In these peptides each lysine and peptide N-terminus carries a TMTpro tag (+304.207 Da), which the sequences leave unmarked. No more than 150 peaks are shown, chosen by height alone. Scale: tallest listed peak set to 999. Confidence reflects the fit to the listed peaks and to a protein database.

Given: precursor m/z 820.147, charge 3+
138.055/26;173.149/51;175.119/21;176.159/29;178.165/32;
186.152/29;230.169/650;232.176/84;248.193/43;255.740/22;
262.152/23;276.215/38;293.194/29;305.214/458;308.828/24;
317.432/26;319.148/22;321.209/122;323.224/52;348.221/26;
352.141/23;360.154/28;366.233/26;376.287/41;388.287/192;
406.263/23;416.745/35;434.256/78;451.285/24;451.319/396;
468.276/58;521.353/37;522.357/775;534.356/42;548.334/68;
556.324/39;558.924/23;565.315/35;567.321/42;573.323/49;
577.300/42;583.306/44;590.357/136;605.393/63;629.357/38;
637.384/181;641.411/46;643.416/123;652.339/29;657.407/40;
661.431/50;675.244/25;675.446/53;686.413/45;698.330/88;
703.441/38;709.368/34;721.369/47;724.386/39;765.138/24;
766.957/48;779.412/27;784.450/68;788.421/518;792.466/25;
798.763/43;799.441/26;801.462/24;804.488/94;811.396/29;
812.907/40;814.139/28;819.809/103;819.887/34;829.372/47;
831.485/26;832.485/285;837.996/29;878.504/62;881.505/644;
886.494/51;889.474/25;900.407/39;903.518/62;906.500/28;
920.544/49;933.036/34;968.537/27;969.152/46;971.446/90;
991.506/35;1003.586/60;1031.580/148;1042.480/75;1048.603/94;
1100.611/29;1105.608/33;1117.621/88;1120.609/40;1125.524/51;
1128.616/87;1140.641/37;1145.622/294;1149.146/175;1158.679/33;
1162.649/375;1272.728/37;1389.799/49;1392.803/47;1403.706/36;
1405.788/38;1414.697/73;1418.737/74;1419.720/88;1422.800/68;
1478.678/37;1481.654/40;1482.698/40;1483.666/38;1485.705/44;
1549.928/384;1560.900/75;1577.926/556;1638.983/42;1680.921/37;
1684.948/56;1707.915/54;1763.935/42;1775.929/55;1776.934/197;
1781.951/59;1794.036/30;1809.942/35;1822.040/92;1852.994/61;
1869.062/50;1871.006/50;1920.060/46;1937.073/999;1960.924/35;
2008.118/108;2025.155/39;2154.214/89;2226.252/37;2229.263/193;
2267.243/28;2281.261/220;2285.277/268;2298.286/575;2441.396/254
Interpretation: ERIEAQNKPFDAK
Confidence in the match: 0.99
Other possibilities: nothing close
Mods: only the fixed ones | Explained intensity: 44% | Measured neutral mass: 2457.419 Da | Residues whose order the peaks leave open: none
Peak assignments: 305.214 intact tag, 360.154 PFD internal, 406.263 a_1, 416.745 b_4(2+), 434.256 b_1, 451.319 y_1, 522.357 y_2, 590.357 b_2, 637.384 y_3, 657.407 y_6(2+), 675.446 a_3, 686.413 b_3-17, 703.441 b_3, 784.450 y_4, 804.488 a_4, 814.139 precursor-18(3+), 832.485 b_4, 837.996 b_9(2+), 878.504 y_10(2+), 881.505 y_5, 886.494 b_5-17, 903.518 b_5, 1003.586 a_6, 1031.580 b_6, 1117.621 a_7, 1145.622 b_7, 1549.928 a_8, 1560.900 b_8-17, 1577.926 b_8, 1822.040 b_10, 1869.062 y_11, 1920.060 b_11-17, 1937.073 b_11, 2008.118 b_12, 2025.155 y_12

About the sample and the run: Species of origin: Mus musculus. Sample conditions: strain: C57BL/6J; genotype: wild type; mixed in run: ages 6, 15, 24 and 30 months. Protein digestion was performed with trypsin. The mass spectrometer was Orbitrap Fusion Lumos.